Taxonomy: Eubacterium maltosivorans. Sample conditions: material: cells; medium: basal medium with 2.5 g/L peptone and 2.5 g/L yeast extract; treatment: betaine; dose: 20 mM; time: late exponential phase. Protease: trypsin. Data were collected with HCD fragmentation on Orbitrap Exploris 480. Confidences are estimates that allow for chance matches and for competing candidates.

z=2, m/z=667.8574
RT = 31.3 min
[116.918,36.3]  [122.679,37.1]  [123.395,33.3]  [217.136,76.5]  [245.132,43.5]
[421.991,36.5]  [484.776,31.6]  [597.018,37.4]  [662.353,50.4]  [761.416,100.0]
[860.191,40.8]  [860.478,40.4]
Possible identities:
- LMETVVACDIIK (confidence 90%)
Chemical formula: C58H103N13O18S2
Theoretical neutral mass: 1333.6985 Da
Protein: Carbon monoxide dehydrogenase (CPZ25_018700, A0A4P9CCA5)
Protein positions: 238-249
Peaks accounted for:
217.136 a2
245.132 b2
662.353 y6
761.416 y7
860.478 y8